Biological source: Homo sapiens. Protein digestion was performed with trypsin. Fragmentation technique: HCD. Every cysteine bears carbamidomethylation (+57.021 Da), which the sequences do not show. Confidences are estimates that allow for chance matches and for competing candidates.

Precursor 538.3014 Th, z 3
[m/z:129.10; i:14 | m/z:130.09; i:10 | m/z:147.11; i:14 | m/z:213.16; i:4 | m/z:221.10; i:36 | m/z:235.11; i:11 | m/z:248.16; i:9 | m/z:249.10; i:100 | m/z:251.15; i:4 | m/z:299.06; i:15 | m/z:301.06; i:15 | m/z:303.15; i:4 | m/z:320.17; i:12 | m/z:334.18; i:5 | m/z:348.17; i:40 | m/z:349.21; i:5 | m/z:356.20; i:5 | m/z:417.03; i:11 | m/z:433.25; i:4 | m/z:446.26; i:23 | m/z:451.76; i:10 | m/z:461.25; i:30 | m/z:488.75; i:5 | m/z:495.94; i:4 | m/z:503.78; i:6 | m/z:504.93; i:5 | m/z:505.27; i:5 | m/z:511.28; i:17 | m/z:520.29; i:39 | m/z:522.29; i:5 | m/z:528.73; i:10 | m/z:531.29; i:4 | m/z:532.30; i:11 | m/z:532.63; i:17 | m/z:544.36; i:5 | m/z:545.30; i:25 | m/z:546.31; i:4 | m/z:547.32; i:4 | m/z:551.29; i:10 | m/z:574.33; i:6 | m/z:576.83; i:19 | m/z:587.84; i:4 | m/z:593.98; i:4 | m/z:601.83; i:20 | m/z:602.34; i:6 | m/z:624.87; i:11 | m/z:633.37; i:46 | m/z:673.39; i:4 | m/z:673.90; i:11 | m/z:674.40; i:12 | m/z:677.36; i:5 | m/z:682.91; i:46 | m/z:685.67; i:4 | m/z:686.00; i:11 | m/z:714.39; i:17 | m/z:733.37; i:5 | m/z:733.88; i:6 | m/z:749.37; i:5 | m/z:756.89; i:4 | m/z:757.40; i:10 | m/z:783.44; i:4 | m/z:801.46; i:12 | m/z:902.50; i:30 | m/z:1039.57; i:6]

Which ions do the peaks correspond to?
y1 = 147.11 | y4 = 544.36 | y5 = 673.39 | y6 = 801.46 | y7 = 902.50 | y7(2+) = 451.76 | y8 = 1039.57 | y8(2+) = 520.29 | y9(2+) = 576.83 | y10(2+) = 633.37 | y11(2+) = 682.91 | b2 = 249.10 | b3 = 348.17 | b4 = 461.25 | b5 = 574.33 | b6(2+) = 356.20 | b11(2+) = 677.36 | b12(2+) = 733.88 | y1-H2O = 129.10 | y1-NH3 = 130.09 | y6-H2O = 783.44 | y8-H2O(2+) = 511.28 | y11-H2O(2+) = 673.90 | y11-NH3(2+) = 674.40 | a2 = 221.10 | a3 = 320.17 | precursor-H2O(3+) = 532.30 | precursor-NH3(3+) = 532.63 | internal VL = 213.16 | internal IH = 251.15

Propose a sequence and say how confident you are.
  (-17.03)-QHVLIHTQERQIK, confident

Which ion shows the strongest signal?
The signal at m/z 249.10 corresponds to b2, namely the first 2 residues (QH), charge 1+.

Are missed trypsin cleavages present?
Yes: after R10 (1 in all).